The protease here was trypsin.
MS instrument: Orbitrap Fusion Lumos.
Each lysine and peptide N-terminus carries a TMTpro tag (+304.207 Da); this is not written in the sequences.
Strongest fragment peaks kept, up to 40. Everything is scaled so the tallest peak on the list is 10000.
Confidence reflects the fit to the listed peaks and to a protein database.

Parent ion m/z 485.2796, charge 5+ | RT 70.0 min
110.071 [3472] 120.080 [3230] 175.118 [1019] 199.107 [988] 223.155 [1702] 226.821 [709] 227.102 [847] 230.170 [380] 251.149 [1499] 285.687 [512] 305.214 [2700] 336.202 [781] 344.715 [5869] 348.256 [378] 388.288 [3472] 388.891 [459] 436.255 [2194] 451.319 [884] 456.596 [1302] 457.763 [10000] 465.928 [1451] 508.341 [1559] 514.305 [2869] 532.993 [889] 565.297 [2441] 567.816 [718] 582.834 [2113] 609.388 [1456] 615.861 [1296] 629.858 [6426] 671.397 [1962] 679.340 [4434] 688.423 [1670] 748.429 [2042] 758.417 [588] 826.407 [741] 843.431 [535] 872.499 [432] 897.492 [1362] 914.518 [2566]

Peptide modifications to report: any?
No, nothing to report.

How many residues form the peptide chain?
14 amino acid residues.

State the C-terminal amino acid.
It is arginine (R).

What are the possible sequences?
MENFKHLPEPFRIR (0.99)

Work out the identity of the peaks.
175.118	y1
688.423	y5
344.715	y5^2
914.518	y7
457.763	y7^2
514.305	y8^2
582.834	y9^2
388.891	y9^3
532.993	y10^3
436.255	b1
565.297	b2
679.340	b3
826.407	b4
629.858	b5^2
465.928	b6^3
671.397	y5-NH3
336.202	y5-NH3^2
897.492	y7-NH3
199.107	int. PE-CO
223.155	int. HL-CO
227.102	int. PE
251.149	int. HL
110.071	imm H
120.080	imm F
305.214	tag ion

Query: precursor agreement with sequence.
m/z calculated: 485.2793. Resulting error: +0.7 ppm.

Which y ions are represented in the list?
y1, y5, y7, y8, y9 and y10.

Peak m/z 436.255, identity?
m/z 436.255 represents b1, namely the first residue (M), charge 1+.